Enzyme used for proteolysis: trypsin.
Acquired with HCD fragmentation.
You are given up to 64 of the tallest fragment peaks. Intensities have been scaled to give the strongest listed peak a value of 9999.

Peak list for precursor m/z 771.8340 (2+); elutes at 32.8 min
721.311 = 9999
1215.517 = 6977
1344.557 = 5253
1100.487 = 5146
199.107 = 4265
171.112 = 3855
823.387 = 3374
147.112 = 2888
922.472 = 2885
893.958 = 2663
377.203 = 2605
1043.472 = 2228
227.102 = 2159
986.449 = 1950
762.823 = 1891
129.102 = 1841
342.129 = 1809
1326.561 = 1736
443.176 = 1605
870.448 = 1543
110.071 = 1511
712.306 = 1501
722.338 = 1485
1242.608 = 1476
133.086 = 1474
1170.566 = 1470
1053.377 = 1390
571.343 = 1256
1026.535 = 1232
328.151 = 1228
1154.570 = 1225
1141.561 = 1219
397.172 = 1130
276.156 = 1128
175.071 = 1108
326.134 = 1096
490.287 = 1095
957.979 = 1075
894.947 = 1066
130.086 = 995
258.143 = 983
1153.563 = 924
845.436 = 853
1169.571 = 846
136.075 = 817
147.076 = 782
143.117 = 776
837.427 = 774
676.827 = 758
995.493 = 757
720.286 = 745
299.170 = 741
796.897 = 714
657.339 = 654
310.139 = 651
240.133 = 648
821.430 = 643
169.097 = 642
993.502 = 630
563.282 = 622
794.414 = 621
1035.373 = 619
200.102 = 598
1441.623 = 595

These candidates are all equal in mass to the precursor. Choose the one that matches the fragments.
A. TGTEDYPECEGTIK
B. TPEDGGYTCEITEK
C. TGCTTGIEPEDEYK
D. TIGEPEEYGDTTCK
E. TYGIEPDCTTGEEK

Choice B (TPEDGGYTCEITEK). Match counts for b and y ions: 3 for A, 18 for B, 3 for C, 3 for D and 4 for E.

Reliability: confident, 99%
Annotation:
* 147.112 = y1
* 276.156 = y2
* 377.203 = y3
* 490.287 = y4
* 722.338 = y6
* 823.387 = y7
* 986.449 = y8
* 1043.472 = y9
* 1100.487 = y10
* 1215.517 = y11
* 1344.557 = y12
* 1441.623 = y13
* 721.311 = y13++
* 199.107 = b2
* 328.151 = b3
* 443.176 = b4
* 720.286 = b7
* 1053.377 = b10
* 129.102 = y1-H2O
* 130.086 = y1-NH3
* 258.143 = y2-H2O
* 1326.561 = y12-H2O
* 712.306 = y13-H2O++
* 310.139 = b3-H2O
* 1035.373 = b10-H2O
* 171.112 = a2
* 762.823 = parent-H2O++
* 227.102 = internal PE
* 342.129 = internal PED
* 136.075 = imm(Y)